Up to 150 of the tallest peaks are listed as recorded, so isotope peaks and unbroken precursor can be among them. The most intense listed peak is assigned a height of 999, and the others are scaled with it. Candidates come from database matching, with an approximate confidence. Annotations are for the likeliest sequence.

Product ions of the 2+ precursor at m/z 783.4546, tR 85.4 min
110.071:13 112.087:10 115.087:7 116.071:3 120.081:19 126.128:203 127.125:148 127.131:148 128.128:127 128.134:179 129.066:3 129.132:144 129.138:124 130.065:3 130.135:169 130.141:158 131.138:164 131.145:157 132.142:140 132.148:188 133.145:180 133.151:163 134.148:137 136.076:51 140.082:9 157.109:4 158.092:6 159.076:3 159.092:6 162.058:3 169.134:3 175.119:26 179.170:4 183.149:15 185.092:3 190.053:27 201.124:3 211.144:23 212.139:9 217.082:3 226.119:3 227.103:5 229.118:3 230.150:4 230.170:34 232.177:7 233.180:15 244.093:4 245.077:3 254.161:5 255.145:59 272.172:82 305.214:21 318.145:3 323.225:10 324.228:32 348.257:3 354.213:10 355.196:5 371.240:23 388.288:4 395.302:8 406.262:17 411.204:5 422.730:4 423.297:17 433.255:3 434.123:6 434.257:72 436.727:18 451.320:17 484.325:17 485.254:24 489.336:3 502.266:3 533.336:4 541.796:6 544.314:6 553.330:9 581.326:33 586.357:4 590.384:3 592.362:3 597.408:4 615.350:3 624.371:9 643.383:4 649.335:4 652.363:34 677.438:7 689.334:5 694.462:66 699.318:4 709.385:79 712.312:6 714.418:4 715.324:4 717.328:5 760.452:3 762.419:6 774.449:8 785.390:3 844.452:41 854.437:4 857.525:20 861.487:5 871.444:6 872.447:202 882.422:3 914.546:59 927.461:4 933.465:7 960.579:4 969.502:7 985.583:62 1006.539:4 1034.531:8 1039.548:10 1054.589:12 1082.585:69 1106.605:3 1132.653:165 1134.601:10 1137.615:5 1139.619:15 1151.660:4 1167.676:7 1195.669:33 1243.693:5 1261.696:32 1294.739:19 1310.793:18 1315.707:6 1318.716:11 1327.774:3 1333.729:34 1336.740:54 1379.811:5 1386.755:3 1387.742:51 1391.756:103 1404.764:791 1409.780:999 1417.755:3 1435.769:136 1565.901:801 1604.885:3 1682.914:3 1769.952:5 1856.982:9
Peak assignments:
175.119	y1 +R
272.172	y2 +P
371.240	y3 +V
484.325	y4 +L
597.408	y5 +L
694.462	y6 +P
857.525	y7 +Y
914.546	y8 +G
985.583	y9 +A
1132.653	y10 +F
434.257	b1 +[+304.2071]-E
581.326	b2 +F
652.363	b3 +A
709.385	b4 +G
872.447	b5 +Y
969.502	b6 +P
1082.585	b7 +L
1195.669	b8 +L
1294.739	b9 +V
157.109	y1-18
158.092	y1-17
254.161	y2-18
255.145	y2-17
354.213	y3-17
677.438	y6-17
854.437	b5-18
406.262	a1
553.330	a2
624.371	a3
844.452	a5
1054.589	a7
1167.676	a8
774.449	precursor-18^2
1565.901	precursor
318.145	int GYP
324.228	int PLL
423.297	int PLLV
112.087	imm(R-17)
120.081	imm(F)
136.076	imm(Y)
305.214	intact tag
126.128	reporter
127.125	reporter
127.131	reporter
128.128	reporter
128.134	reporter
129.132	reporter
129.138	reporter
130.135	reporter
130.141	reporter
131.138	reporter
131.145	reporter
132.142	reporter
132.148	reporter
133.145	reporter
133.151	reporter
134.148	reporter
Sequence: [+304.2071]-EFAGYPLLVPR (99%)
Molecular formula: C69[13C]7H117N15[15N]2O18
Error: +0.5 ppm
Matched intensity: 63%
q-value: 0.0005

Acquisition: The biological material was derived from Rattus norvegicus. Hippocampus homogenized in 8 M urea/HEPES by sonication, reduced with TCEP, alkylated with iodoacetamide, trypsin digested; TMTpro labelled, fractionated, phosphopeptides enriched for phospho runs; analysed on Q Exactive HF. Experimental condition: material: hippocampus; time: young adult (8 weeks old at start); tmt mix: ethanol gavage and water gavage rats; fraction: 10. Digest: trypsin. These spectra were measured on Q Exactive HF.